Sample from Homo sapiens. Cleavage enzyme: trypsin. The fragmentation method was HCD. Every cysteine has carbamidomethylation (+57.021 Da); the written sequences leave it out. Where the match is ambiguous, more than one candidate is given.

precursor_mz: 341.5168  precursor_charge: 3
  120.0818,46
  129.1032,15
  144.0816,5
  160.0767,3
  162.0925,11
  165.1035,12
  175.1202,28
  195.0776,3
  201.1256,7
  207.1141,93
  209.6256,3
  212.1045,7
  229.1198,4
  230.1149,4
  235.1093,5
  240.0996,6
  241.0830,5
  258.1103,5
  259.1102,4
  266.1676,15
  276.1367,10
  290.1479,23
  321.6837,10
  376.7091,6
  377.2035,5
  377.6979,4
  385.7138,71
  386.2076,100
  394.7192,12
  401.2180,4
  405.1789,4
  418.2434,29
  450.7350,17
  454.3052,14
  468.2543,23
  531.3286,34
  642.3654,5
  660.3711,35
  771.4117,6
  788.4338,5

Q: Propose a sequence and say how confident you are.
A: SFQELKDR
Conf.: firm

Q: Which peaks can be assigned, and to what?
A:
- y6-NH3++, 386.2076
- a2, 207.1141
- y6-H2O++, 385.7138
- F immonium, 120.0818
- y5, 660.3711
- y4, 531.3286
- y3, 418.2434
- y1, 175.1202
- y2, 290.1479
- y7++, 468.2543
- y4++, 266.1676
- y6++, 394.7192
- int. FQ, 276.1367
- y5-H2O++, 321.6837
- int. QE-H2O, 240.0996
- y6-NH3, 771.4117
- y6, 788.4338
- int. QE, 258.1103
- y5-H2O, 642.3654
- b2, 235.1093
- int. FQE, 405.1789
- y3-NH3, 401.2180
- int. QE-CO, 230.1149
- y3++, 209.6256

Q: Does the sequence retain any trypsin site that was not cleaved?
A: Missed sites: 1, after K6.

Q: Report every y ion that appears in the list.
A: y1, y2, y3, y4, y5, y6 and y7.

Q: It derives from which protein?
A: Noelin-2 (OLFM2, O95897), residues 118 to 125.